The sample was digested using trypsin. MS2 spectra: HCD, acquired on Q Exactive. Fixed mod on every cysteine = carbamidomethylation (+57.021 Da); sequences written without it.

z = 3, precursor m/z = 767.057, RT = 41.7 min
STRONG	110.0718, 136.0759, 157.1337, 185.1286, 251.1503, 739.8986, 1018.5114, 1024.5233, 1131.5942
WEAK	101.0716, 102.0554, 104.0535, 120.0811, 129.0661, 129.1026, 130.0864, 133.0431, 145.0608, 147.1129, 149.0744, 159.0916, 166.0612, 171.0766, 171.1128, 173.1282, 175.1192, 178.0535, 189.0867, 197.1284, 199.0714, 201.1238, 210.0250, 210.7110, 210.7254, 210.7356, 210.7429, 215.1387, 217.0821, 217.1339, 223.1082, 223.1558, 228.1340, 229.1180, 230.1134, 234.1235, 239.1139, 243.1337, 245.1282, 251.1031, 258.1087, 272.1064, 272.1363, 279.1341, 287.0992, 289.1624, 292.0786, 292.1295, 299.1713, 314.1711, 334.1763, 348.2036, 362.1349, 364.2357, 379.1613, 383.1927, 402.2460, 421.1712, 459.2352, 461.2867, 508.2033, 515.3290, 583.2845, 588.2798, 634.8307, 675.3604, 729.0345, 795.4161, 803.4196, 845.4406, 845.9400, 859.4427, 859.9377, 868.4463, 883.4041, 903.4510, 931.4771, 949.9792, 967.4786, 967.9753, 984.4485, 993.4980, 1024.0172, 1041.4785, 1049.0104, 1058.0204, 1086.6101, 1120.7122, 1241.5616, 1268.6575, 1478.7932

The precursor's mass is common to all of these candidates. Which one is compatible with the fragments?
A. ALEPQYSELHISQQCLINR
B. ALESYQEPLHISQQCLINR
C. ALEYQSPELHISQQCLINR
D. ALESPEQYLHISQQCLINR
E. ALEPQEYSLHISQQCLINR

Result: B, ALESYQEPLHISQQCLINR.

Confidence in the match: 0.99
Fragment ions: {"y1": 175.1192, "y2": 289.1624, "y3": 402.2460, "y4": 515.3290, "y5": 675.3604, "y6": 803.4196, "y7": 931.4771, "y8": 1018.5114, "y9": 1131.5942, "y10": 1268.6575, "y10++": 634.8307, "y12": 1478.7932, "y12++": 739.8986, "y14++": 868.4463, "y15++": 949.9792, "y16++": 993.4980, "y17++": 1058.0204, "b2": 185.1286, "b3": 314.1711, "y2-NH3": 272.1363, "y13-H2O++": 795.4161, "y14-H2O++": 859.4427, "y14-NH3++": 859.9377, "y17-H2O++": 1049.0104, "b4-H2O": 383.1927, "a2": 157.1337, "internal-IS-CO": 173.1282, "internal-ES-CO": 189.0867, "internal-ES-H2O": 199.0714, "internal-IS": 201.1238, "internal-LE-CO": 215.1387, "internal-ES": 217.0821, "internal-SY-CO": 223.1082, "internal-LH-CO": 223.1558, "internal-IN": 228.1340, "internal-QE-CO": 230.1134, "internal-LE": 243.1337, "internal-SY": 251.1031, "internal-LH": 251.1503, "internal-QE": 258.1087, "internal-YQ": 292.1295, "internal-PLH": 348.2036, "internal-LHI": 364.2357, "internal-SYQ": 379.1613, "internal-YQE": 421.1712, "internal-PLHI": 461.2867, "internal-ESYQ": 508.2033, "immonium Q": 101.0716, "immonium E": 102.0554, "immonium H": 110.0718, "immonium C(cam)": 133.0431, "immonium Y": 136.0759}